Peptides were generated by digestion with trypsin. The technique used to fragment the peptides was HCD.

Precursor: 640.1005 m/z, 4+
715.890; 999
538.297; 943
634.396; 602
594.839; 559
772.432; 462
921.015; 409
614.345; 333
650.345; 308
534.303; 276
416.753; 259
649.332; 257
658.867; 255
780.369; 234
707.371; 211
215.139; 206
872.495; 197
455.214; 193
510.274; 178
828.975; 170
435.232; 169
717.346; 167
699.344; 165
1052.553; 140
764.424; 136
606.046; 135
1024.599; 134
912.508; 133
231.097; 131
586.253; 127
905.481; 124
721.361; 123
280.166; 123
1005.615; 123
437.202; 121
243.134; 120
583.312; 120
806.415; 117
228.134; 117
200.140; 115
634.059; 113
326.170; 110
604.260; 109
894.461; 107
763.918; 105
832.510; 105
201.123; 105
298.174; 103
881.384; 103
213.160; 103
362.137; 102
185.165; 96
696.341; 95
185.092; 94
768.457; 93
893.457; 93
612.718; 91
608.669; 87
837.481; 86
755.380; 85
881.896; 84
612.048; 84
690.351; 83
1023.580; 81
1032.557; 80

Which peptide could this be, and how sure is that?
* Q[+0.9840]LTEMLPSILNQLGADSLTSLRR | almost certain

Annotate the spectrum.
416.753 = y(7)++; 538.297 = y(10)++; 594.839 = y(11)++; 658.867 = y(12)++; 715.890 = y(13)++; 772.432 = y(14)++; 828.975 = y(15)++; 872.495 = y(16)++; 921.015 = y(17)++; 614.345 = y(17)+++; 243.134 = b(2)+; 604.260 = b(5)+; 717.346 = b(6)+; 707.371 = y(13)-NH3++; 763.918 = y(14)-NH3++; 912.508 = y(17)-NH3++; 326.170 = b(3)-H2O+; 455.214 = b(4)-H2O+; 586.253 = b(5)-H2O+; 699.344 = b(6)-H2O+; 215.139 = a(2)+; 185.092 = int PS; 200.140 = int LN-CO; 201.123 = int SI; 228.134 = int LN; 231.097 = int TE; 280.166 = int LPS-H2O; 298.174 = int LPS; 362.137 = int TEM; 764.424 = y(14)-NH3++ M+1

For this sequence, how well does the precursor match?
The computed m/z is 640.0968; the error is therefore +5.8 ppm.

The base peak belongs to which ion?
The peak at m/z 715.890 is assigned to y(13)++, which represents the last 13 residues (NQLGADSLTSLRR), charge 2+.

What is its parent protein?
Transcription factor BTF3 (BTF3, P20290), residues 142 to 164.

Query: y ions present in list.
y7, y10, y11, y12, y13, y14, y15, y16 and y17.